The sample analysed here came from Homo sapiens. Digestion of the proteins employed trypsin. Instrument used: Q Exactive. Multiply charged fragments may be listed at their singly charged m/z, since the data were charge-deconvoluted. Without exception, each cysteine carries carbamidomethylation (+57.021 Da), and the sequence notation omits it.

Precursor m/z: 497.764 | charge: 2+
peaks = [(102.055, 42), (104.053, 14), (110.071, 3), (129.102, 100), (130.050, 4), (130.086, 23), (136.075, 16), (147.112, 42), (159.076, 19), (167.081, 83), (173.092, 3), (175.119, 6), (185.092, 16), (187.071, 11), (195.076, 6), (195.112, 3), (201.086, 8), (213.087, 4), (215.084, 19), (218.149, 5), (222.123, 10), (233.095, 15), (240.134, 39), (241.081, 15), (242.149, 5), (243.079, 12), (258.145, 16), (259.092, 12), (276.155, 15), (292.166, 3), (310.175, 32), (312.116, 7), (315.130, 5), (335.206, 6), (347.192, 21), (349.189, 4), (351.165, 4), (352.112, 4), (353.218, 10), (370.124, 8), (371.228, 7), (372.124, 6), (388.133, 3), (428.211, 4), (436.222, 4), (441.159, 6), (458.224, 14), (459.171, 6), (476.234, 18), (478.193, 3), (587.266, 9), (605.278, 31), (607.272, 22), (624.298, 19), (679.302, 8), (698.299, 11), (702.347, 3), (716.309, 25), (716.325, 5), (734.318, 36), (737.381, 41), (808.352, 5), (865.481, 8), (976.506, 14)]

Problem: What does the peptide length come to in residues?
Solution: Its length is 8 residues.

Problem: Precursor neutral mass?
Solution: Evaluating 2 × (m/z − 1.00728) gives 993.513 Da.

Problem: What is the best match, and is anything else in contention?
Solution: EKIQGEYK (confidence 99%)

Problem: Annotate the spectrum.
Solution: a1 at 102.055 | y1-H2O at 129.102 | y1-NH3 at 130.086 | Y immonium at 136.075 | y1 at 147.112 | b2-H2O at 240.134 | b2 at 258.145 | y2-H2O at 292.166 | y2 at 310.175 | int. QGE at 315.130 | b3-H2O at 353.218 | b3 at 371.228 | int. IQGE at 428.211 | int. QGEY at 478.193 | y5-NH3 at 607.272 | y5 at 624.298 | y6 at 737.381 | y7 at 865.481

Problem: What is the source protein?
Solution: ATP-dependent RNA helicase A (DHX9, Q08211), residues 192 to 199.

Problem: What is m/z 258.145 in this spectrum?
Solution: m/z 258.145 is due to b2, that is, the first 2 residues (EK), charge 1+.

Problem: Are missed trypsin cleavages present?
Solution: 1 in total, after K2.

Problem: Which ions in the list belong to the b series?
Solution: b2 and b3.